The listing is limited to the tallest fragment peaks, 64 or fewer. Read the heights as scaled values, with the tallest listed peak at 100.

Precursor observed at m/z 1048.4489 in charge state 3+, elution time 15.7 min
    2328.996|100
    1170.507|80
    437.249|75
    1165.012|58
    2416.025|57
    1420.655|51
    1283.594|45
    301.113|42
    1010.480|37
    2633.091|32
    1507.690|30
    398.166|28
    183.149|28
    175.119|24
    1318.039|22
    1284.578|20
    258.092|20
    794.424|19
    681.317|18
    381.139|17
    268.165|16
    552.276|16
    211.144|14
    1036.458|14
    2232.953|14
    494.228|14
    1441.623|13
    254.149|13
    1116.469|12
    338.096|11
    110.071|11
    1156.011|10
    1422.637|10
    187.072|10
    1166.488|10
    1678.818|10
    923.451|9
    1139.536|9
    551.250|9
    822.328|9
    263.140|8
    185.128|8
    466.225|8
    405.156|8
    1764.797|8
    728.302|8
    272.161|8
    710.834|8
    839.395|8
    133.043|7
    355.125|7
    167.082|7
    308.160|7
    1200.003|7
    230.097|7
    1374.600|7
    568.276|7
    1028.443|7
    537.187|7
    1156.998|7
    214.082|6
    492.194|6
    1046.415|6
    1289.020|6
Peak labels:
- 110.071: Imm-H
- 133.043: Imm-C(cam)
- 175.119: y1
- 183.149: int. PL-CO
- 187.072: b2
- 211.144: int. PL
- 230.097: int. PC[Carbamidomethyl]-CO
- 258.092: int. PC[Carbamidomethyl]
- 263.140: int. YV
- 268.165: int. PLG
- 301.113: b3
- 381.139: b4-NH3
- 398.166: b4
- 405.156: int. PC[Carbamidomethyl]F
- 437.249: y3
- 494.228: b5-NH3
- 551.250: b6-NH3
- 552.276: y4
- 568.276: b6
- 681.317: y5
- 710.834: y11 2+
- 728.302: b7
- 839.395: y14 2+
- 923.451: y7
- 1010.480: y8
- 1036.458: y17 2+
- 1116.469: y18 2+
- 1156.011: y19-H2O 2+
- 1165.012: y19 2+
- 1170.507: y9
- 1200.003: y20-NH3 2+
- 1283.594: y10
- 1420.655: y11
- 1507.690: y12
- 1764.797: y15
- 2328.996: y19
- 2416.025: y20
- 2633.091: y22
Candidates, best first:
1) ADNPLGC[Carbamidomethyl]SPC[Carbamidomethyl]FC[Carbamidomethyl]SGLSHLC[Carbamidomethyl]SELEDYVR, 0.99
Modifications: carbamidomethylation on C7, carbamidomethylation on C10, carbamidomethylation on C12 and carbamidomethylation on C19 | Formula: C130H199N37O46S4 | Share of listed intensity explained: 79% | Backbone bonds with an ion: 21 of 26 | Neutral mass: 3142.325 Da | Order taken from the database: A1-D2, F11-C12, G14-L15, E21-L22, Y25-V26

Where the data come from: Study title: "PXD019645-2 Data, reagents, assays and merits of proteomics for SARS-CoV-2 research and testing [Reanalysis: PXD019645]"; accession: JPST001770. Enzyme used for proteolysis: trypsin. The spectra were recorded on Orbitrap Fusion Lumos.